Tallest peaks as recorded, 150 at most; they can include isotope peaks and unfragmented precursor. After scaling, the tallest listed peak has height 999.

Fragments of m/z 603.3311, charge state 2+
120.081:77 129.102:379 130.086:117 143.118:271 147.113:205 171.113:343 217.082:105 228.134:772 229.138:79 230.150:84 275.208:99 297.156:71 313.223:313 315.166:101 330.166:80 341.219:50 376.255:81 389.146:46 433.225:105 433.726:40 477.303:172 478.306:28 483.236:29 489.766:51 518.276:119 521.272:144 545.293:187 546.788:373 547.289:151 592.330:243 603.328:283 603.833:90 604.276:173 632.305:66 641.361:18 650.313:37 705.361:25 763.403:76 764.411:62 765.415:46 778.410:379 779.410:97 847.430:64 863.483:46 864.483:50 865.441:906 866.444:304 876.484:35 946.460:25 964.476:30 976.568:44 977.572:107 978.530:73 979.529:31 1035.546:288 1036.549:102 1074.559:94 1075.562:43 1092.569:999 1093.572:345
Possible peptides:
#1 IGGLSWDTTKK - 99%
Mods: none
Chemical formula: C54H88N14O17
Monoisotopic mass: 1204.6452 Da
Mass error: +2.0 ppm
From protein: Heterogeneous nuclear ribonucleoprotein D0 (HNRNPD, Q14103)
Measured neutral mass: 1204.648 Da
Order not shown by the fragments: none
Fragment ions: 129.102: y1-18, 130.086: y1-17, 143.118: a2, 147.113: y1, 171.113: b2, 217.082: int DT, 228.134: b3, 229.138: b3 iso1, 230.150: int TK, 275.208: y2, 313.223: a4, 315.166: int GGLS, 341.219: b4, 376.255: y3, 389.146: int SWD, 433.225: y7(2+), 433.726: y7(2+) iso1, 477.303: y4, 478.306: y4 iso1, 489.766: y8(2+), 518.276: y9(2+), 521.272: b10-18(2+), 546.788: y10(2+), 547.289: y10(2+) iso1, 592.330: y5, 603.328: precursor(2+), 603.833: precursor(2+) iso1, 778.410: y6, 779.410: y6 iso1, 847.430: y7-18, 865.441: y7, 866.444: y7 iso1, 978.530: y8, 979.529: y8 iso1, 1035.546: y9, 1036.549: y9 iso1, 1074.559: y10-18, 1075.562: y10-18 iso1, 1092.569: y10, 1093.572: y10 iso1

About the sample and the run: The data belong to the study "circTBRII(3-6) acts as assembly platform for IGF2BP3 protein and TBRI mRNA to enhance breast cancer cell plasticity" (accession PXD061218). organism=Homo sapiens. Sample details: strain: MDA-MB-231; material: cell lysate; extract: RNA pull-down with biotinylated antisense probe, on-bead tryptic digest. Protease for the digest: trypsin. Fragment spectra were generated by HCD and measured on Orbitrap Exploris 480.